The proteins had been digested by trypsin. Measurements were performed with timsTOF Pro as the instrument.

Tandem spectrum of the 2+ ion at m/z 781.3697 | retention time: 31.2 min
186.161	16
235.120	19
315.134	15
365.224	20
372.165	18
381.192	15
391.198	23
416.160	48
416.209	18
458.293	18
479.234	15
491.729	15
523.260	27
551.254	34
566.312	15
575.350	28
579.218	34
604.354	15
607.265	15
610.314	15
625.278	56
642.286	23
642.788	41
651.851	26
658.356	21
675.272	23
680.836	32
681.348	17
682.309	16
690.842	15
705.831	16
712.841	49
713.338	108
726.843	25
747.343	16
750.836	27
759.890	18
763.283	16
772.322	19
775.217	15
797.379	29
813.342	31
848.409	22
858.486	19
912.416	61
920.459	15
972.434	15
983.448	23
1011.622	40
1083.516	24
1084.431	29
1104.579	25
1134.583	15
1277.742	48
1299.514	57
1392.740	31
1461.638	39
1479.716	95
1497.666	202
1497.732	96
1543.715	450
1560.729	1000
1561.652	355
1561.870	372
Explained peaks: {"y3 +FAK": 365.224, "y7": 797.379, "y13 2+": 712.841, "b2 +HP": 235.120, "b10": 1084.431, "y11-CH4SO": 1134.583, "b7-H2O": 747.343}
Candidate: HPESNTVGM[Oxidation]DIFAK (fairly high, 90%)
Elemental formula: C67H104N18O23S; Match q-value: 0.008; Stretches of unproven order: E3-V7, G8-D10, F12-K14
Another precursor seems to contribute: DYHYAVGYDSPM[Oxidation]K, charge 2, m/z 781.33; its peaks: y3 391.198, b3 416.160, b4 579.218, y7 813.342, y8 912.416, y9 983.448